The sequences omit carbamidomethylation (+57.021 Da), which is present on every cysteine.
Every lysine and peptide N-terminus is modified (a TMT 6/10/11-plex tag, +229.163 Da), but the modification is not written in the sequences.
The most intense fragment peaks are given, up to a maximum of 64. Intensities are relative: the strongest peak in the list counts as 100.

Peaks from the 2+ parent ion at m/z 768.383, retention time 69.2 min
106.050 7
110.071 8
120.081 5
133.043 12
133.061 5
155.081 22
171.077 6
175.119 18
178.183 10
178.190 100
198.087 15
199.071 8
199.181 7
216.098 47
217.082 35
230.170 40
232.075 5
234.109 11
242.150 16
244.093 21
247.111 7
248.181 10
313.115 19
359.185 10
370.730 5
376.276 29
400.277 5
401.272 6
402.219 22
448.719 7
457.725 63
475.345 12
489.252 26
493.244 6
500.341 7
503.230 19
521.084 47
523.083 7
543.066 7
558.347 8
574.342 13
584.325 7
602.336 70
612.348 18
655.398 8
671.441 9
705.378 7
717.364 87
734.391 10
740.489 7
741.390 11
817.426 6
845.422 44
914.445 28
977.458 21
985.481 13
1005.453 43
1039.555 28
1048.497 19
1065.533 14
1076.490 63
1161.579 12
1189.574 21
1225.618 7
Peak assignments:
| m/z | ion |
|---|---|
| 106.050 | y1 |
| 234.109 | y2 |
| 402.219 | b2 |
| 489.252 | b3 |
| 602.336 | b4 |
| 717.364 | b5 |
| 845.422 | b6 |
| 1005.453 | b7 |
| 1076.490 | b8 |
| 1189.574 | b9 |
| 216.098 | y2-H2O |
| 217.082 | y2-NH3 |
| 584.325 | b4-H2O |
| 574.342 | a4 |
| 817.426 | a6 |
| 977.458 | a7 |
| 1048.497 | a8 |
| 1161.579 | a9 |
| 133.043 | C(cam) immonium |
| 230.170 | tag ion |
Candidate peptides:
1. GDSIDQCALIQS: 0.99
Modifications: only the fixed ones
Elemental formula: C60[13C]4H107N16[15N]O24S
Bond coverage: 10 of 11
From protein: Collagen alpha-3(VI) chain (COL6A3, P12111)
Residues: 2371-2382
Organism: Homo sapiens
Measured neutral mass: 1534.751 Da
Order not fixed by the main ion series: G1-D2

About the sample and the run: The specimen is from Homo sapiens. Protease for the digest: trypsin. Instrument: Q Exactive; fragmentation: HCD.